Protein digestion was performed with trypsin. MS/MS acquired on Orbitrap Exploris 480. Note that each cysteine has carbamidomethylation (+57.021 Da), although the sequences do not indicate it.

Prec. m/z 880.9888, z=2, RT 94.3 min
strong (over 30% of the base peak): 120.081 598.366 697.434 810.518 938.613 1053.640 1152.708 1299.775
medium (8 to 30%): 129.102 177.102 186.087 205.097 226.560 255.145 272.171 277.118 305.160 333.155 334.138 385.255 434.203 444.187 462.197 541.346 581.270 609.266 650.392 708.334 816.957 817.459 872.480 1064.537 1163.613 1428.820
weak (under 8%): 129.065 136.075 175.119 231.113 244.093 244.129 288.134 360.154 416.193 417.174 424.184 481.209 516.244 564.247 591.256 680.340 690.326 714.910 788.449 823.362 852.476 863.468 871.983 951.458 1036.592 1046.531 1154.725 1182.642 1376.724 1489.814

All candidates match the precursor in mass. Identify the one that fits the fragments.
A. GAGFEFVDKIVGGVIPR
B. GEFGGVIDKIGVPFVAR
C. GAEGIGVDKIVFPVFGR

Choose A, GAGFEFVDKIVGGVIPR.

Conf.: very strong
Assignments:
- 120.081: immonium F
- 129.065: b2
- 175.119: y1
- 177.102: GF-CO internal
- 186.087: b3
- 205.097: GF internal
- 244.129: DK internal
- 255.145: y2-NH3
- 272.171: y2
- 277.118: FE internal
- 305.160: a4
- 333.155: b4
- 334.138: GFE internal
- 385.255: y3
- 424.184: FEF internal
- 434.203: a5
- 444.187: b5-H2O
- 462.197: b5
- 481.209: GFEF internal
- 541.346: y5
- 581.270: a6
- 591.256: b6-H2O
- 598.366: y6
- 609.266: b6
- 650.392: y12^2+
- 680.340: a7
- 690.326: b7-H2O
- 697.434: y7
- 708.334: b7
- 714.910: y13^2+
- 788.449: y14^2+
- 810.518: y8
- 816.957: y15^2+
- 817.459: y15^2+ isotope
- 823.362: b8
- 852.476: y16^2+
- 871.983: precursor-H2O^2+
- 872.480: precursor-NH3^2+
- 938.613: y9
- 951.458: b9
- 1046.531: b10-H2O
- 1053.640: y10
- 1064.537: b10
- 1152.708: y11
- 1163.613: b11
- 1299.775: y12
- 1376.724: b14
- 1428.820: y13
- 1489.814: b15